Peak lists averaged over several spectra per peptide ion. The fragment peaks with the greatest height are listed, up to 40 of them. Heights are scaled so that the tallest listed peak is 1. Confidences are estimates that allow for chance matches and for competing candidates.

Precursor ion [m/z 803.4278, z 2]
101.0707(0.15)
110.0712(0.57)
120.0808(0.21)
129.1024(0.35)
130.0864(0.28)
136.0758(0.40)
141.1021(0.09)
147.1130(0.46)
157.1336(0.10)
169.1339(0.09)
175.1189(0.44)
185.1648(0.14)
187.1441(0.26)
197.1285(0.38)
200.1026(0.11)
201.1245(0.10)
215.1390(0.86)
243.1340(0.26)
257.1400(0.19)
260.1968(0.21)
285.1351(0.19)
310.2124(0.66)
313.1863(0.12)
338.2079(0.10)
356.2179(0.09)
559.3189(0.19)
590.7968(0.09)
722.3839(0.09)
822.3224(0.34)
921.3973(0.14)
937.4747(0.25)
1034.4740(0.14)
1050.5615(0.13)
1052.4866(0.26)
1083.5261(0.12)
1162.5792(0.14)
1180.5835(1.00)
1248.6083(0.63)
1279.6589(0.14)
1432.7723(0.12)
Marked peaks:
y(1)	175.12
y(5)	559.32
y(6)	722.38
y(8)	937.47
y(9)	1050.56
b(2)	243.13
b(3)	356.22
y(10)-NH3	1162.58
b(3)-H2O	338.21
a(2)	215.14
immonium Q	101.07
immonium Y	136.08
Proposed peptide: EILAQ[Deamidated]LSQYPVSTR
Assignment confidence: 0.98
Modified residues: deamidation on Q5; Calculated mass: 1604.8410 Da; Matched intensity: 29%; Cleavages seen: 7 of 13; Residues whose order the peaks leave open: E1-I2, A4-Q5, S7-Q8, P10-T13

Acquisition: Organism of origin: Escherichia coli. Fragmented using HCD.